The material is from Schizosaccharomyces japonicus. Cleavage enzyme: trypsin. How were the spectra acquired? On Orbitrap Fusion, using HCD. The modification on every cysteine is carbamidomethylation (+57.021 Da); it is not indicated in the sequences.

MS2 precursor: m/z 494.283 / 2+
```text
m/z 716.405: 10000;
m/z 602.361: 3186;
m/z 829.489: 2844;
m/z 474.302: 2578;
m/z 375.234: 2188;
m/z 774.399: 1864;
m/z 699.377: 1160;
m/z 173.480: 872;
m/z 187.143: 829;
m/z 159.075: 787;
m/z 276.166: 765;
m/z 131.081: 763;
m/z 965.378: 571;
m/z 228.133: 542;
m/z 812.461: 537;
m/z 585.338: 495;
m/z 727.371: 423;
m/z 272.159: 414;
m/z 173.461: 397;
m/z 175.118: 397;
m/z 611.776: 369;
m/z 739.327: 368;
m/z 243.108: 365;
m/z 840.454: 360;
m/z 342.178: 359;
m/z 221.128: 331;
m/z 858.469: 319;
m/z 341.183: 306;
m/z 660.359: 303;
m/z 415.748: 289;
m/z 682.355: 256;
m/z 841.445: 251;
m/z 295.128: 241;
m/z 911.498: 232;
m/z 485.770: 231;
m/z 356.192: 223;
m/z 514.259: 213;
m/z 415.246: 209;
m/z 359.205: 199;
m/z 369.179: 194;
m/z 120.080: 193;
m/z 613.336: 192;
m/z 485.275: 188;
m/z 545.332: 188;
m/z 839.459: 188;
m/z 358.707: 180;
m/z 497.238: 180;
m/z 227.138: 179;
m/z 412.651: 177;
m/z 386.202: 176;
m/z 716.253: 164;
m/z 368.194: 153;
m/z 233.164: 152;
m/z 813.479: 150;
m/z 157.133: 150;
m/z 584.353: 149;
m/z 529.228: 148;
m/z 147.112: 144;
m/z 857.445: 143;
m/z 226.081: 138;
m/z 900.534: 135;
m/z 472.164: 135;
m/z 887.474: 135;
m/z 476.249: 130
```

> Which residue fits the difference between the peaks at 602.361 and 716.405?
Spacing 114.044 -> asparagine (N), residue mass 114.043.

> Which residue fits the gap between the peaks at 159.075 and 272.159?
Observed 113.084, residue mass 113.084, matched to leucine or isoleucine (L/I).

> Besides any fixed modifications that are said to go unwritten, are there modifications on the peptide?
No modifications to list.

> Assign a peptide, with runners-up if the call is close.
{"SAINQVVTR": 0.99}

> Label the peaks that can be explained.
mz,ion
716.405,y6
602.361,y5
829.489,y7
474.302,y4
375.234,y3
699.377,y6-17
159.075,b2
276.166,y2
131.081,a2
228.133,internal-IN
812.461,y7-17
585.338,y5-17
272.159,b3
175.118,y1
243.108,internal-NQ
342.178,internal-NQV
485.770,prec-17^2
356.192,internal-INQ
514.259,b5
415.246,y7^2
369.179,b4-17
613.336,b6
485.275,prec-18^2
358.707,y6^2
497.238,b5-17
386.202,b4
368.194,b4-18
584.353,y5-18
900.534,y8